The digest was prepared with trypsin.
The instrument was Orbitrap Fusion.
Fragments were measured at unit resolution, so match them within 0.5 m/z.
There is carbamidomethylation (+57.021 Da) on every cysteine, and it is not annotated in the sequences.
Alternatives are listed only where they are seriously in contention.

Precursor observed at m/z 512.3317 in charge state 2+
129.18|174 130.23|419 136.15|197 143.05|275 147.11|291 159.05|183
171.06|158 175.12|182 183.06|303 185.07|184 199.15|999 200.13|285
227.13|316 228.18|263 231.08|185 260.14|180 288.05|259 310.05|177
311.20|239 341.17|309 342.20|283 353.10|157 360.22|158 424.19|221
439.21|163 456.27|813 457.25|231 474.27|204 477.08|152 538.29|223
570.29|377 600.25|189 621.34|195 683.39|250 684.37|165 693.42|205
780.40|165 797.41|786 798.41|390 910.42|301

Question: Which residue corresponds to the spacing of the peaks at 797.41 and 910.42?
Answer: The difference is 113.01, which corresponds to leucine or isoleucine (L/I), residue mass 113.08.

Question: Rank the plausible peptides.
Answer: LLNINPVIK - very high

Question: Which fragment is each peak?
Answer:
m/z 147.11: y1
m/z 199.15: a2
m/z 227.13: b2
m/z 260.14: y2
m/z 341.17: b3
m/z 439.21: y4-NH3
m/z 456.27: y4
m/z 457.25: y4 isotope
m/z 570.29: y5
m/z 683.39: y6
m/z 780.40: y7-NH3
m/z 797.41: y7
m/z 798.41: y7 isotope
m/z 910.42: y8

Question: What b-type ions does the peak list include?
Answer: b2 and b3.

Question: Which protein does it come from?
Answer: KGK family protein (Tery_4019, Q10XI7), residues 164 to 172.